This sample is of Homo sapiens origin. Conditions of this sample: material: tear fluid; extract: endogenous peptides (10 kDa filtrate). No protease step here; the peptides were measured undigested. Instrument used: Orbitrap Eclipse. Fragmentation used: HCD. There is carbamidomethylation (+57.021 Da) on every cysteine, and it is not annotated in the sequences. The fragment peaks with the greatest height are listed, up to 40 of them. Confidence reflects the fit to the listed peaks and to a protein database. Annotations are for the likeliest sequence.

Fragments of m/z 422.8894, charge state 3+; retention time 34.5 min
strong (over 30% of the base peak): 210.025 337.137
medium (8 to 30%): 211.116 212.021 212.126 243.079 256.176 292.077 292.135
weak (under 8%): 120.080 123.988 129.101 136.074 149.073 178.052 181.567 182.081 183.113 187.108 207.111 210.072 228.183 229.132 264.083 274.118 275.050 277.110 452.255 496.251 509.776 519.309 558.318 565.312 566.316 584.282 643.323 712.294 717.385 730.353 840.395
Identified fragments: 496.251 y4, 643.323 y5, 730.353 y6, 256.176 b2, 120.080 b2-NH3++, 519.309 b5-H2O, 228.183 a2
Suggested sequence: RVPPSSFSRFS
Reliability: 90%
Modified residues: none; Chemical formula: C57H87N17O16; Calculated mass: 1265.6517 Da; Mass error: -4.2 ppm; Bond coverage: 4 of 10; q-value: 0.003; Protein match: Opiorphin prepropeptide (OPRPN, Q99935); Residues: 69-79; Organism: Homo sapiens; Measured neutral mass: 1265.646 Da